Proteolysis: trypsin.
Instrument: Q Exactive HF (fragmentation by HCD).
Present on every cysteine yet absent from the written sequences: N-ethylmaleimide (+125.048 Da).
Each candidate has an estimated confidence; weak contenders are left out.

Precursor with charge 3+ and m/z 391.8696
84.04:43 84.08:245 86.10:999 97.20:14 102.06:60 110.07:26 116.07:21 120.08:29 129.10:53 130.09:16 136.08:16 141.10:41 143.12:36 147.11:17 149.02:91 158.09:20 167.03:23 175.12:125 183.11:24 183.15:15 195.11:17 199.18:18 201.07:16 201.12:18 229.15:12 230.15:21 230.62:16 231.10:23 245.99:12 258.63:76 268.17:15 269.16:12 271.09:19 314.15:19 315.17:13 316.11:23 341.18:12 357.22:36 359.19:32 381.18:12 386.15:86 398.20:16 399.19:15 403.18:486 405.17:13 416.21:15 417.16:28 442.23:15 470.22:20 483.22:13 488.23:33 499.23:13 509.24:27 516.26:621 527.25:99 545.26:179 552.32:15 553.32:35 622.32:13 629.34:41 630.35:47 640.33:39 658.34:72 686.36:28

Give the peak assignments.
175.12 → y1
403.18 → y2
516.26 → y3
258.63 → y3^2+
629.34 → y4
686.36 → y5
230.15 → b2
359.19 → b3
488.23 → b4
545.26 → b5
658.34 → b6
158.09 → y1-NH3
386.15 → y2-NH3
499.23 → y3-NH3
341.18 → b3-H2O
470.22 → b4-H2O
527.25 → b5-H2O
640.33 → b6-H2O
630.35 → a6
231.10 → int(TE)
316.11 → int(EEG)
417.16 → int(TEEG)
84.04 → imm E-H2O
84.08 → imm K-NH3
86.10 → imm L/I
102.06 → imm E

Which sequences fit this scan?
1. KTEEGLICR | 0.99